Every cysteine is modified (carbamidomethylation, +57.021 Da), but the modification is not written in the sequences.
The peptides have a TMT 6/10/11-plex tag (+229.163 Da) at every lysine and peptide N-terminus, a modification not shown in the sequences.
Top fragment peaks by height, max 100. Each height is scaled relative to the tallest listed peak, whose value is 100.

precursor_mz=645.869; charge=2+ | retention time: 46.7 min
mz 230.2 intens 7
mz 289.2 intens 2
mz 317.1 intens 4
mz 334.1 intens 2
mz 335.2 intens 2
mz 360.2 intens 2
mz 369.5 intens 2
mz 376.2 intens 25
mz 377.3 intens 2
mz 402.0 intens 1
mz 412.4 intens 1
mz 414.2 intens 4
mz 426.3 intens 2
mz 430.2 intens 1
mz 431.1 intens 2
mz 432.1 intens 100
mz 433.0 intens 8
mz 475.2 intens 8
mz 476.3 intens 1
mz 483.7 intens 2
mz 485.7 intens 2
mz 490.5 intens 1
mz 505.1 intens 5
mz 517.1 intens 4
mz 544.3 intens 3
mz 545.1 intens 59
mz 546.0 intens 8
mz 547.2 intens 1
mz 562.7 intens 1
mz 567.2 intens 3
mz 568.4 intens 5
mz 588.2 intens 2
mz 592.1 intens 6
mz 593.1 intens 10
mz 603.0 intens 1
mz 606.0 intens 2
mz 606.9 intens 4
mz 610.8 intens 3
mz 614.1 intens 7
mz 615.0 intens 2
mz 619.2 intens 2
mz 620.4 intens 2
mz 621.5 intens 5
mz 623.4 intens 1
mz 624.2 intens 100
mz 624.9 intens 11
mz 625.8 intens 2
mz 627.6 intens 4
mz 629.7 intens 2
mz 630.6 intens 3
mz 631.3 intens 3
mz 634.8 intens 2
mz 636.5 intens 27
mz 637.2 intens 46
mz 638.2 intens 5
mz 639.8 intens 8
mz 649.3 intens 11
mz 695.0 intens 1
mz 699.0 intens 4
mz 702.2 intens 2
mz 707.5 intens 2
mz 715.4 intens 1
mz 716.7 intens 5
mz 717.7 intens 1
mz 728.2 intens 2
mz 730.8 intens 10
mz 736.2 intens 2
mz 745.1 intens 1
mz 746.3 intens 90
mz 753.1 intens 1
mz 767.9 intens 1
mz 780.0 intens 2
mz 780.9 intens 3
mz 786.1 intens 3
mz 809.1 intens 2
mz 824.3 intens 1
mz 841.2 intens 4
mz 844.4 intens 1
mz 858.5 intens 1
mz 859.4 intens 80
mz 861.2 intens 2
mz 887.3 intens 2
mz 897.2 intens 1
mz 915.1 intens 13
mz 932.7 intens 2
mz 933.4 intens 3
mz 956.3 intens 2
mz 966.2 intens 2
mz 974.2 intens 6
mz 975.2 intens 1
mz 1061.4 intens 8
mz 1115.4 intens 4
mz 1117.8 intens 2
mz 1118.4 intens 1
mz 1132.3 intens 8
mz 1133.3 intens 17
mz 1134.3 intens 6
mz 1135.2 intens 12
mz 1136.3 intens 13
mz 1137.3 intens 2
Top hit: SDLPGSEK
Match probability: 0.99
Elemental formula: C50[13C]8H97N11[15N]2O19
Share of listed intensity explained: 63%
Bonds covered: 7 of 7
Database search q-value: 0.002
Species: Mus musculus
Fragment ions: 376.2 y1 | 505.1 y2 | 592.1 y3 | 649.3 y4 | 746.3 y5 | 859.4 y6 | 317.1 b1 | 432.1 b2 | 545.1 b3 | 631.3 y4-18 | 728.2 y5-18 | 414.2 b2-18 | 624.2 b4-18 | 637.2 precursor-18^2 | 377.3 y1 13C | 433.0 b2 13C | 546.0 b3 13C

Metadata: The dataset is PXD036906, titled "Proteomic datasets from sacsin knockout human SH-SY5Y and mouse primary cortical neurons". Species sampled: Mus musculus. Protease: trypsin. MS2 fragmentation method: CID. Fragments were measured at unit resolution, so match them within 0.5 m/z.